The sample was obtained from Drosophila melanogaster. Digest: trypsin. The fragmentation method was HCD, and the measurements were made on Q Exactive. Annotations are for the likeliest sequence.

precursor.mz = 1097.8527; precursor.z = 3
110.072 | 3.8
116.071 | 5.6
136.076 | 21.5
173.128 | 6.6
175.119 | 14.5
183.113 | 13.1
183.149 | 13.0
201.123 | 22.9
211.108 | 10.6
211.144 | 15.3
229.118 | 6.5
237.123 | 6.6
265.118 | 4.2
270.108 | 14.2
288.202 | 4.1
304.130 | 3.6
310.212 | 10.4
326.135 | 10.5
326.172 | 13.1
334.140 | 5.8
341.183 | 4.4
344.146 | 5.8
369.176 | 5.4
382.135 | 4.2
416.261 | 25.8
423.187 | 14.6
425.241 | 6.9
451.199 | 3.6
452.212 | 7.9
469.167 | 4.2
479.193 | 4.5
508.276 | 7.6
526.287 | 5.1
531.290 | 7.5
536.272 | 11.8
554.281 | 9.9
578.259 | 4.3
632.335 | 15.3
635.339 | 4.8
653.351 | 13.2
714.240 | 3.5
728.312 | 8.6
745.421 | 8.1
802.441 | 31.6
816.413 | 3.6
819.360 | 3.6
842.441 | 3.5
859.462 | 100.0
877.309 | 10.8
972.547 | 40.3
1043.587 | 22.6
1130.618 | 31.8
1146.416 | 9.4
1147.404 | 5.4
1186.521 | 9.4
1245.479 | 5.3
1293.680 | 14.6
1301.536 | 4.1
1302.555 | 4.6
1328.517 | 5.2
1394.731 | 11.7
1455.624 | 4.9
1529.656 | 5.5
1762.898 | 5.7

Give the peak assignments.
175.12 [y1 +R], 288.20 [y2 +I], 416.26 [y3 +Q], 531.29 [y4 +D], 632.34 [y5 +T], 745.42 [y6 +L], 802.44 [y7 +G], 859.46 [y8 +G], 972.55 [y9 +I], 1043.59 [y10 +A], 1130.62 [y11 +S], 1293.68 [y12 +Y], 1394.73 [y13 +T], 1762.90 [y17], 229.12 [b2 +EV], 344.15 [b3 +D], 554.28 [b5 +PL], 653.35 [b6 +V], 816.41 [b7 +Y], 1529.66 [b13], 842.44 [y8-NH3], 211.11 [b2-H2O], 326.14 [b3-H2O], 423.19 [b4-H2O], 536.27 [b5-H2O], 635.34 [b6-H2O], 201.12 [a2], 526.29 [a5], 183.15 [PL-CO internal], 211.14 [PL internal], 237.12 [TY-CO internal], 265.12 [TY internal], 270.11 [DPG internal], 310.21 [PLV internal], 326.17 [DPL internal], 369.18 [PGDV internal], 382.14 [HED internal], 425.24 [VDPL internal], 469.17 [SHED internal], 110.07 [immonium H], 136.08 [immonium Y]

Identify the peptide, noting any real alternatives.
EVDPLVYNMSHEDPGDVTYSAIGGLTDQIR
Est. probability: 0.99

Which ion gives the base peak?
The signal at m/z 859.462 is annotated y8: the last 8 residues (GGLTDQIR), charge 1+.

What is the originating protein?
LP16188p (Rpt4-RA, C1C3F8), residues 131 to 160 (other genes whose proteins hold it: 1).